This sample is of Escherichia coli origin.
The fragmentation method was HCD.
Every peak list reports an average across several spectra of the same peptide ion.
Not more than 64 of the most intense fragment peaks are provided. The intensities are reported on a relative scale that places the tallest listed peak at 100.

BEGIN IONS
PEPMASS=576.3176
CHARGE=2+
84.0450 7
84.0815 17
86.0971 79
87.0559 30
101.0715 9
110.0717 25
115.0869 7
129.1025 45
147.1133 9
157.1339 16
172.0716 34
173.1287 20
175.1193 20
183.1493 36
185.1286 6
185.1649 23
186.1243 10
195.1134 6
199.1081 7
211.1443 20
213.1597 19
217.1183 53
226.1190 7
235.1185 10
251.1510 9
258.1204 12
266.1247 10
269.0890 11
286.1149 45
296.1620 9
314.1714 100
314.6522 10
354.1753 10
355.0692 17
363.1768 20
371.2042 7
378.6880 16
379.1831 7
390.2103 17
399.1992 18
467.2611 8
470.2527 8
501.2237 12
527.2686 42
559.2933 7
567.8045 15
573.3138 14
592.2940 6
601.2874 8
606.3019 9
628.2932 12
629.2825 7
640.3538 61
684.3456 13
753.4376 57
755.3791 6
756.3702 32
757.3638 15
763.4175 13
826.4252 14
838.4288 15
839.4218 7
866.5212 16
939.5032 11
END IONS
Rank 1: NGNIILHTNR (near certain)
Theoretical neutral mass: 1150.6207 Da
Intensity explained: 39%
Backbone bonds with an ion: 7 of 9
Order not fixed by the main ion series: N1-G2, T8-N9
Fragment matches:
86.0971  L/I immonium
87.0559  a1
110.0717  H immonium
172.0716  b2
175.1193  y1
258.1204  a3
269.0890  b3-NH3
286.1149  b3
371.2042  a4
390.2103  y3
399.1992  b4
527.2686  y4
567.8045  prec-NH3++
640.3538  y5
753.4376  y6
866.5212  y7